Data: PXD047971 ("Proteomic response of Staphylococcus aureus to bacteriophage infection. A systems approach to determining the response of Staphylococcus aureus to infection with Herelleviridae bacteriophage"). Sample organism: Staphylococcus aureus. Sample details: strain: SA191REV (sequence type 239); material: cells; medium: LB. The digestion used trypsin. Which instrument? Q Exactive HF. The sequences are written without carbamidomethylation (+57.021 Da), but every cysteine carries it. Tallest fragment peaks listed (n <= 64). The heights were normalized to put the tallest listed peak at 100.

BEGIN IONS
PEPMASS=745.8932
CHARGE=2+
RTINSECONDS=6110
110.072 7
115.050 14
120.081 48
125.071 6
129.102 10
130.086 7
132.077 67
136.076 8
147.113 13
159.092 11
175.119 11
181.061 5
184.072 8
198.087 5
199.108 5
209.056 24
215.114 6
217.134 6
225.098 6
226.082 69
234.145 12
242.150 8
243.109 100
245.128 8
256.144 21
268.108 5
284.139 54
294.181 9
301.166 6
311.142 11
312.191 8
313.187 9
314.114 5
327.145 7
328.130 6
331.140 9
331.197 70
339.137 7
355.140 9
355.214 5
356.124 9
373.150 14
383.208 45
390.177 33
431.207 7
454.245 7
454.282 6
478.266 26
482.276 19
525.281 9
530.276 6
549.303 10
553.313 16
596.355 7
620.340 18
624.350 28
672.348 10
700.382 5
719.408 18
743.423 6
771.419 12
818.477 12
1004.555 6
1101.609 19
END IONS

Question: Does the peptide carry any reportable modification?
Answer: None.

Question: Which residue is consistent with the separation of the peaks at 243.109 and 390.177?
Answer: The two peaks differ by 147.068; this matches phenylalanine (F), residue mass 147.068.

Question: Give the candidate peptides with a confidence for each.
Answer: NQFPWVVAAFPSK (very high, 99%)

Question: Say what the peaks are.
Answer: b2 at 243.109, y3 at 331.197, b2-NH3 at 226.082, int(PW) at 284.139, Imm-F at 120.081, int(PWV) at 383.208, b3 at 390.177, int(PWVVAA) at 624.350, y4 at 478.266, int(PW-CO) at 256.144, int(PWVV) at 482.276, y10 at 1101.609, y7 at 719.408, y6 at 620.340, int(PWVVA) at 553.313, b3-NH3 at 373.150, y1 at 147.113, y8 at 818.477, y2 at 234.145, Imm-W at 159.092, y1-H2O at 129.102, y5 at 549.303, y3-H2O at 313.187, int(FP) at 245.128, int(VAA) at 242.150, int(FPW) at 431.207, y1-NH3 at 130.086, y9 at 1004.555, a2 at 215.114, int(FPWV) at 530.276, b2-H2O at 225.098, int(FP-CO) at 217.134